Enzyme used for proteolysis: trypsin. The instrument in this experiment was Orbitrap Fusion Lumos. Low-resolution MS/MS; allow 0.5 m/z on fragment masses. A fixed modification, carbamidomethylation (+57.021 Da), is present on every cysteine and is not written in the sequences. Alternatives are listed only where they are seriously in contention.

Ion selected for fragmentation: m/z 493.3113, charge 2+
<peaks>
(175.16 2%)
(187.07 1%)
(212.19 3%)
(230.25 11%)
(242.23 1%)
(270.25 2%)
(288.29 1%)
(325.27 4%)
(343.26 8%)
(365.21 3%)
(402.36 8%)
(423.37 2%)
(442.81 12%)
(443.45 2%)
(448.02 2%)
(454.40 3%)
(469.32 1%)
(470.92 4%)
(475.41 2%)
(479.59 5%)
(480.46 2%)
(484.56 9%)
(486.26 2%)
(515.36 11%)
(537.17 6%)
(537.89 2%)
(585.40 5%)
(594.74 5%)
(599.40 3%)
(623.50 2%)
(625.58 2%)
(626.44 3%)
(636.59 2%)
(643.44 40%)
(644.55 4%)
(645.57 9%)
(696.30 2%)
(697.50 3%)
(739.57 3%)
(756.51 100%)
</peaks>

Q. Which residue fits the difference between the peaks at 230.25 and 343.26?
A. The step is 113.01; leucine or isoleucine (L/I) has residue mass 113.08 and matches it.

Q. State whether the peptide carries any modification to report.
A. Nope.

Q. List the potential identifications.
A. TKLQLVQR, probability 0.99

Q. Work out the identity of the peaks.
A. 175.16 (y1); 212.19 (b2-H2O); 230.25 (b2); 325.27 (b3-H2O); 343.26 (b3); 402.36 (y3); 442.81 (y7 2+); 454.40 (b4-NH3); 484.56 (prec-H2O 2+); 515.36 (y4); 626.44 (y5-NH3); 643.44 (y5); 644.55 (y5 M+1); 739.57 (y6-NH3); 756.51 (y6)